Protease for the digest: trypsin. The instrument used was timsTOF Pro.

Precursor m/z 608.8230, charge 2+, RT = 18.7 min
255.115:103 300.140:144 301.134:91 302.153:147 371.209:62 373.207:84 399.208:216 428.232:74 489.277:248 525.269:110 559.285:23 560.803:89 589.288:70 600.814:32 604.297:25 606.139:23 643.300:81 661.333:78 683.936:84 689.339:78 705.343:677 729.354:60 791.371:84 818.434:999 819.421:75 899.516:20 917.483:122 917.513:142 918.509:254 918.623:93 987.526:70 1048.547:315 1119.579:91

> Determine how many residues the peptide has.
It has 11 residues.

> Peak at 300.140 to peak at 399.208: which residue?
Observed 99.068, residue mass 99.068, matched to valine (V).

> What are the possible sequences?
PAMVITDGKER
Posterior probability: 99%

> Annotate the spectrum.
300.140 (b3) | 302.153 (internal-AMV) | 371.209 (a4) | 399.208 (b4) | 489.277 (y4) | 604.297 (y5) | 705.343 (y6) | 818.434 (y7) | 917.513 (y8) | 1048.547 (y9) | 1119.579 (y10)